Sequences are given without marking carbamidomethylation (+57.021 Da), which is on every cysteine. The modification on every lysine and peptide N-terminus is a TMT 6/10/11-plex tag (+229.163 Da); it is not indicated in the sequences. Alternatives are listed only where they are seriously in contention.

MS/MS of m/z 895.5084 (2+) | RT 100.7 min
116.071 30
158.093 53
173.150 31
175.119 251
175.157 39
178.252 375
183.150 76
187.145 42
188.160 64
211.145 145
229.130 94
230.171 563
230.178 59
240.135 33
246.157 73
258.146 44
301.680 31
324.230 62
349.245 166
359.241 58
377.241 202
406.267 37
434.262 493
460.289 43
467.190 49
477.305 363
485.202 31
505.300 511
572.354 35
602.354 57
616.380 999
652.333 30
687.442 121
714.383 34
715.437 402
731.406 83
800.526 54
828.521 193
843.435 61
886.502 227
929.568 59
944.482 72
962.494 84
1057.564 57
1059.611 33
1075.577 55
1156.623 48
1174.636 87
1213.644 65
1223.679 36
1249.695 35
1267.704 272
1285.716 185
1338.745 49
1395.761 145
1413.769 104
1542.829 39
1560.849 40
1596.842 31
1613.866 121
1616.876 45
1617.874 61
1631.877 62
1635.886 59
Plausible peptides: none found
Observed mass: 1789.002 Da

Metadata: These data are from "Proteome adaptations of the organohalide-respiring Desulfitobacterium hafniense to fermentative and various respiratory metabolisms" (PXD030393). Biological source: Desulfitobacterium hafniense DCB-2. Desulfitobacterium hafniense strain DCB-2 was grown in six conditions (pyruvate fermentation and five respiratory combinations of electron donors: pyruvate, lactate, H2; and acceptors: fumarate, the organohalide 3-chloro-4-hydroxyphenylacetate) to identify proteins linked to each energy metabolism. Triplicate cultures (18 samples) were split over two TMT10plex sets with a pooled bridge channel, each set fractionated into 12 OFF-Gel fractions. Experimental condition: strain: DCB-2; material: cells; extract: OFF-Gel peptide fraction; fraction: 04. The enzyme used for digestion was trypsin. Instrument = Orbitrap Fusion Lumos; fragmentation = HCD.